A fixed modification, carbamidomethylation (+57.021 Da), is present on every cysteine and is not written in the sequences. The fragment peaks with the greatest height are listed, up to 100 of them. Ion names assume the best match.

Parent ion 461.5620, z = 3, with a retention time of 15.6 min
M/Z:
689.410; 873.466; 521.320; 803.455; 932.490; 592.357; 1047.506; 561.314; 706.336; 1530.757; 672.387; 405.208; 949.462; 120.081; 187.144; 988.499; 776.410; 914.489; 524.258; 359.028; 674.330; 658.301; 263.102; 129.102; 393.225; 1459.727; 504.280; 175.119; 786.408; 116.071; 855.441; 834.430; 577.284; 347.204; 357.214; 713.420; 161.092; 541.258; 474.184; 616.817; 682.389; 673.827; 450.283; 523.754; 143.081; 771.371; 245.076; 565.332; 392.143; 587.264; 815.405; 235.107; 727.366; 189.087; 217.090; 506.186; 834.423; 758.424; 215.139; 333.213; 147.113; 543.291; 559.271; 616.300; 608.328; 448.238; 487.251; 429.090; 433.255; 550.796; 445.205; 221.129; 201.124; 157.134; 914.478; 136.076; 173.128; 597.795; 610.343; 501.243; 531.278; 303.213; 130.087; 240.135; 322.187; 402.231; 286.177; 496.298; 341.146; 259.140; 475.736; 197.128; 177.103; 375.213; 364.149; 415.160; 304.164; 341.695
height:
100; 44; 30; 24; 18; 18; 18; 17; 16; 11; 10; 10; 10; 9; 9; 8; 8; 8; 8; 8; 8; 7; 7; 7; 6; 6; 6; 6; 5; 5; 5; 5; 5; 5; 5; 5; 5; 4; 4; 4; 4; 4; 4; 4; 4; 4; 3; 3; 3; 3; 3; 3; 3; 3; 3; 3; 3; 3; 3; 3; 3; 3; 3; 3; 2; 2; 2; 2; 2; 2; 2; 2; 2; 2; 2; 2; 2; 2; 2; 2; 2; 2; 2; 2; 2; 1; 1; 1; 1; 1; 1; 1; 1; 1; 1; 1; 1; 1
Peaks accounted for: y1 147.113, y2 303.213, y3 450.283, y4 521.320, y5 592.357, y6 689.410, y7 803.455, y7(2+) 402.231, y8 932.490, y9(2+) 524.258, y10(2+) 597.795, b2 189.087, y1-H2O 129.102, y1-NH3 130.087, y3-NH3 433.255, y6-NH3 672.387, y8-H2O 914.489, a2 161.092, internal AA 143.081, internal FD-CO 235.107, internal PAA 240.135, internal DE 245.076, internal FD 263.102, internal ENP 341.146, internal TFD 364.149, internal AFR 375.213, internal FDE 392.143, internal FDEN 506.186, F immonium 120.081
Best hit: STFDENPAAFRK, 99%
Share of listed intensity explained: 45%; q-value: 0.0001; Precursor neutral mass: 1381.664 Da
Probably mixed in: VTLALDKDDPAKEDSVK [z=4] - b2 201.124, y3 333.213, y4 448.238, y5 577.284, y8 873.466, y9 988.499, y13 1459.727, y14 1530.757

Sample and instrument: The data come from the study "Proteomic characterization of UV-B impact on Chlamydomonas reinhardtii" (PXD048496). Species: Chlamydomonas reinhardtii. Sample conditions: material: cells, membrane-enriched pellet; treatment: UV-B; time: 16 h; medium: High Salt Medium. Proteolysis was carried out with trypsin. Which instrument? Q Exactive HF.